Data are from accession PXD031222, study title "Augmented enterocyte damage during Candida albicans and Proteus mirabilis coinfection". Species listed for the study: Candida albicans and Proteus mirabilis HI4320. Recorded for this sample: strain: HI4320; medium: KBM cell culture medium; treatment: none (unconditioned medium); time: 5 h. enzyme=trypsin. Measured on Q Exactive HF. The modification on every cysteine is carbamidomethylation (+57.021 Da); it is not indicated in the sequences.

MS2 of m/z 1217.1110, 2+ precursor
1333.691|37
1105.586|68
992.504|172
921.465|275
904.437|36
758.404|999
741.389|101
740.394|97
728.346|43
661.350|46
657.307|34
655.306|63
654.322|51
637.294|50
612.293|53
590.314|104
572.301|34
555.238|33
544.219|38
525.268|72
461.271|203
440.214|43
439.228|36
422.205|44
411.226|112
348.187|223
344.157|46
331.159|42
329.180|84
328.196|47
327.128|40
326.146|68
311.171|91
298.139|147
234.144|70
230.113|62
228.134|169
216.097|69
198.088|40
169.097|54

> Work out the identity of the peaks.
[(169.10, "int. PA"), (198.09, "int. NT-H2O"), (216.10, "int. NT"), (228.13, "b2"), (230.11, "int. TQ"), (234.14, "y2"), (298.14, "int. PAE"), (311.17, "b3-H2O"), (326.15, "int. NTQ-H2O"), (329.18, "b3"), (331.16, "y3-NH3"), (344.16, "int. NTQ"), (348.19, "y3"), (411.23, "int. PAEL"), (439.23, "b4-H2O"), (440.21, "b4-NH3"), (461.27, "y4"), (525.27, "int. PAELN"), (572.30, "y5-H2O"), (590.31, "y5"), (612.29, "int. PAELNS"), (654.32, "b7-H2O"), (655.31, "b7-NH3"), (661.35, "y6"), (740.39, "y7-H2O"), (758.40, "y7"), (904.44, "y8-NH3"), (921.47, "y8"), (992.50, "y9"), (1105.59, "y10"), (1333.69, "y12")]

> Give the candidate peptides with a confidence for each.
* INTQGGTIDEADLLAYPAELNSK | 99%

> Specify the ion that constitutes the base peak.
The peak at m/z 758.404 is assigned to y7, which represents the last 7 residues (PAELNSK), charge 1+.

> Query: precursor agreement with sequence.
The error is +0.1 ppm relative to the theoretical m/z of 1217.1108.

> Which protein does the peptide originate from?
Membrane protein insertase YidC (yidC, P22833, Proteus mirabilis), residues 74 to 96; number of other genes with the same peptide: 2.